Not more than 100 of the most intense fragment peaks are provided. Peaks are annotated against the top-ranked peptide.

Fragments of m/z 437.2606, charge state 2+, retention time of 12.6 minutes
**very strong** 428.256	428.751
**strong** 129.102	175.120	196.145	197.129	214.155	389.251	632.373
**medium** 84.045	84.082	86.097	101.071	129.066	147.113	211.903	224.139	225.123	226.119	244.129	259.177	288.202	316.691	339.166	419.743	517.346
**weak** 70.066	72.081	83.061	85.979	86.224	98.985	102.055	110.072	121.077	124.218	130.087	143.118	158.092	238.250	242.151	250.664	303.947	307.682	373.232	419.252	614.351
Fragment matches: immonium Q-NH3 84.045; immonium K-NH3 84.082; immonium L/I 86.097; a1 101.071; y1-NH3 158.092; y1 175.120; a2 214.155; b2-H2O 224.139; b2-NH3 225.123; b2 242.151; internal DK 244.129; y4-NH3++ 250.664; y4++ 259.177; y2 288.202; y5-H2O++ 307.682; y5++ 316.691; b3-H2O 339.166; y6++ 373.232; y3 389.251; precursor-H2O++ 428.256; precursor-NH3++ 428.751; y4 517.346; y5 632.373
First choice: QIDKTLR (prob. 99%)
PTMs: none
Molecular formula: C37H68N12O12
Calculated monoisotopic mass: 872.5080 Da
Bonds covered: 6 of 6
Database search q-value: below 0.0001
Protein: Titin (Ttn, A2ASS6)
Protein positions: 33696-33702
Organism: Mus musculus
Measured neutral mass: 872.507 Da
Order taken from the database: none

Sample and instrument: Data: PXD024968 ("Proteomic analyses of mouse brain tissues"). The specimen is from Mus musculus. The enzyme used for digestion was trypsin. Instrument: Q Exactive HF (fragmentation by HCD).